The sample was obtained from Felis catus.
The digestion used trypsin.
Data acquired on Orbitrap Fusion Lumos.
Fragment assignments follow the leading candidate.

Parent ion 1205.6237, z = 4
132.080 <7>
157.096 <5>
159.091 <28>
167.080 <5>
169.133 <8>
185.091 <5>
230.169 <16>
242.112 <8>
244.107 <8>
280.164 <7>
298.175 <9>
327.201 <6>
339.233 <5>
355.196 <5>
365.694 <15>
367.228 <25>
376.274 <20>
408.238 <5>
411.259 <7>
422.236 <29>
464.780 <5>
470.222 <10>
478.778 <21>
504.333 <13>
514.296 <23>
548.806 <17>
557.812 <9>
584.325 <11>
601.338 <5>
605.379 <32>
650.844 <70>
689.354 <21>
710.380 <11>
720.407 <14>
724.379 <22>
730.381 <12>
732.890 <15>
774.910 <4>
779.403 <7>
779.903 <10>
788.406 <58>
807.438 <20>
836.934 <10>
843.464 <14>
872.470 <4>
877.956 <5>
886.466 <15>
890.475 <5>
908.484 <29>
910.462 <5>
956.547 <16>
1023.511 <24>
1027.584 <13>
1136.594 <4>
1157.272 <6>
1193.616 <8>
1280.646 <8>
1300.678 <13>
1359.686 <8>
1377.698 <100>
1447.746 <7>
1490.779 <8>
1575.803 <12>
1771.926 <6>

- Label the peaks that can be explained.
  157.096 int(GV) | 159.091 Imm-W | 167.080 int(PS-H2O) | 185.091 int(PS) | 230.169 intact tag | 242.112 int(PSG) | 244.107 int(GW) | 280.164 int(PSI-H2O) | 298.175 int(PSI) | 339.233 a1 | 355.196 int(IPSG) | 365.694 b4 2+ | 367.228 b1 | 376.274 y1 | 411.259 int(PSII) | 422.236 b5 2+ | 470.222 int(PSGLD) | 478.778 b6 2+ | 504.333 y2 | 514.296 b7 2+ | 548.806 b8-H2O 2+ | 557.812 b8 2+ | 584.325 b9-H2O 2+ | 601.338 b3 | 605.379 y3 | 650.844 b10 2+ | 689.354 y11 2+ | 720.407 y4 | 724.379 b11 2+ | 730.381 b4 | 779.403 b12-H2O 2+ | 779.903 b12-H2O 2+ isotope | 788.406 b12 2+ | 807.438 y5 | 836.934 b13 2+ | 843.464 b5 | 877.956 b14-NH3 2+ | 886.466 b14 2+ | 890.475 y6-H2O | 908.484 y6 | 956.547 b6 | 1023.511 y7 | 1027.584 b7 | 1136.594 y8 | 1193.616 y9 | 1280.646 y10 | 1300.678 b10 | 1359.686 y11-H2O | 1377.698 y11 | 1447.746 b11 | 1490.779 y12 | 1575.803 b12 | 1771.926 b14

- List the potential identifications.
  {"(+229.16)-HPHELLASADFQPVPSIIGVNNDEYGWLIPSGLDTSDTQK(+229.16)": 0.99}

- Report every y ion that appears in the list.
  y1, y2, y3, y4, y5, y6, y7, y8, y9, y10, y11 and y12.

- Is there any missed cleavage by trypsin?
  There are none.